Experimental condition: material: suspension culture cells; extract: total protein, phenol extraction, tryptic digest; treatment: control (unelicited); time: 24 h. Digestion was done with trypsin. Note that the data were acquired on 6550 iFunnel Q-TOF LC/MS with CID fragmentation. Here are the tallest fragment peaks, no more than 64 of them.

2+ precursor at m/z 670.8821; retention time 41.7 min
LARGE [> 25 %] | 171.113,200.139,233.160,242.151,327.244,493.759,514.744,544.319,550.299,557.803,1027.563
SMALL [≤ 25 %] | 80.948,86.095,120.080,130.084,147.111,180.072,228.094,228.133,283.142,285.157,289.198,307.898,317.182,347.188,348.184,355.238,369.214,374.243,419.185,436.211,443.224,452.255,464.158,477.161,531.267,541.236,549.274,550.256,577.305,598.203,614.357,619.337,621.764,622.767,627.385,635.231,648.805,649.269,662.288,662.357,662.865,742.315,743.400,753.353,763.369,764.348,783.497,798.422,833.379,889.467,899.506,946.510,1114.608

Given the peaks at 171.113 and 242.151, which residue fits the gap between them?
The gap amounts to 71.038; the matching residue is alanine (A) at residue mass 71.037.

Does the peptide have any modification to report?
No.

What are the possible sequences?
LGALPEGLKDAEK, very likely, 90%

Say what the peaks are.
86.095 immonium L/I; 147.111 y1; 171.113 b2; 242.151 b3; 347.188 y3; 355.238 b4; 493.759 y9^2; 550.299 y10^2; 577.305 y11-NH3^2; 662.357 precursor-NH3^2; 743.400 y7-NH3; 889.467 y8